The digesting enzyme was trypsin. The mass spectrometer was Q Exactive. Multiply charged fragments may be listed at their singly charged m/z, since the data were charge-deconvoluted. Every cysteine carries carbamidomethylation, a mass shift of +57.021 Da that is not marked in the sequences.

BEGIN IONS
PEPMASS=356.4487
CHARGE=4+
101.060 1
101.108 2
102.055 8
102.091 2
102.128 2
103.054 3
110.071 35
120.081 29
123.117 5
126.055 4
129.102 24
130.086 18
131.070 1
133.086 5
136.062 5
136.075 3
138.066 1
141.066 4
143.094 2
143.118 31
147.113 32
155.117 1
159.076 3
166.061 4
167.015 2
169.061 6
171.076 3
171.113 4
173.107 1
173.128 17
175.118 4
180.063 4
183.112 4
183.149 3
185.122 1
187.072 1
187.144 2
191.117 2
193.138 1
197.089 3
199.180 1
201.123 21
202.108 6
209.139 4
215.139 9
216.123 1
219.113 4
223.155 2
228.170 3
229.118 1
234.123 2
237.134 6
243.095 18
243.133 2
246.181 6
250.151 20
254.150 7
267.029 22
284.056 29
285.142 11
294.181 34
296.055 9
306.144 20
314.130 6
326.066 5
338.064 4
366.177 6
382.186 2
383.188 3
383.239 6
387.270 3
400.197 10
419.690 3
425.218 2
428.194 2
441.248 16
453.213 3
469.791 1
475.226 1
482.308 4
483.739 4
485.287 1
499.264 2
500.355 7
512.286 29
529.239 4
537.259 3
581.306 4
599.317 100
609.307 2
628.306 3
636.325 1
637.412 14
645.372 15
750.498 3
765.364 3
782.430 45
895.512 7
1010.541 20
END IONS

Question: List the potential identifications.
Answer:
1) IEGIDIHYVHVK	99%

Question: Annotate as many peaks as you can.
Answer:
147.113 → y1
246.181 → y2
383.239 → y3
482.308 → y4
645.372 → y5
782.430 → y6
895.512 → y7
1010.541 → y8
243.133 → b2
129.102 → y1-18
130.086 → y1-17
228.170 → y2-18
215.139 → a2
366.177 → int. DIH
400.197 → int. HYV
499.264 → int. YVHV
529.239 → int. DIHY
537.259 → int. HYVH
101.108 → Imm-K
102.055 → Imm-E
110.071 → Imm-H
136.075 → Imm-Y

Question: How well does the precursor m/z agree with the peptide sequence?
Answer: m/z calculated: 356.4490. Resulting error: -0.7 ppm.

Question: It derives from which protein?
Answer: Epoxide hydrolase (ephx1, Q7ZVB4), residues 120 to 131.